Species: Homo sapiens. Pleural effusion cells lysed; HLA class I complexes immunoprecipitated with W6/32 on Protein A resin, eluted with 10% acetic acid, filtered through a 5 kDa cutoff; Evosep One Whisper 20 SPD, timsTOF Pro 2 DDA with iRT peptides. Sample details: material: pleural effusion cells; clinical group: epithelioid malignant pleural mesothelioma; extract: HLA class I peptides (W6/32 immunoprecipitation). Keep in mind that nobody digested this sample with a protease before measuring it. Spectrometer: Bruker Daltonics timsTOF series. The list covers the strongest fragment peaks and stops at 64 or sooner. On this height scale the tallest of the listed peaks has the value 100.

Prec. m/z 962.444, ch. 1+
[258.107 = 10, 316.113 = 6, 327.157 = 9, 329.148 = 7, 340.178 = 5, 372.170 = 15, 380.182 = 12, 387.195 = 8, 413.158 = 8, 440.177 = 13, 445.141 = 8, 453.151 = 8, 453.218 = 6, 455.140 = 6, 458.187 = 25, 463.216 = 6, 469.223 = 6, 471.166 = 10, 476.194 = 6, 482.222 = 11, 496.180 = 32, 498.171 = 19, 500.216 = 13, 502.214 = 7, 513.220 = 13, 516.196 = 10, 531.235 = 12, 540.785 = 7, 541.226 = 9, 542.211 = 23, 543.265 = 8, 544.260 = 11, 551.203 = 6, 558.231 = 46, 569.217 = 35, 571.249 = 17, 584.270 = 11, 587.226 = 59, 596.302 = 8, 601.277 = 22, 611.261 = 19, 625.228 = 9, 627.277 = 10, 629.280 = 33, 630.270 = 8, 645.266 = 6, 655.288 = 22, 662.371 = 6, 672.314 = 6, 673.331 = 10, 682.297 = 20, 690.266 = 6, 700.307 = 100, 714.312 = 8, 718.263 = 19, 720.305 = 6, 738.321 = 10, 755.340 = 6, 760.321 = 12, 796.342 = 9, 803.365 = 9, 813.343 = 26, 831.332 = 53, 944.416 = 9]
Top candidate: IEEGEAAML
Estimated probability: 95%
Mods: none
Molecular formula: C40H67N9O16S
Explained intensity: 39%
Species: Homo sapiens
Neutral mass: 961.437 Da
Residues the ladder does not order: I1-E2, G4-E5
Interpreted peaks:
- 258.107: int. GEA
- 316.113: int. EEG
- 372.170: b3
- 387.195: y4-H2O
- 558.231: b5
- 601.277: a6
- 611.261: b6-H2O
- 629.280: b6
- 672.314: a7
- 682.297: b7-H2O
- 700.307: b7
- 720.305: y7
- 813.343: b8-H2O
- 831.332: b8
- 944.416: precursor-H2O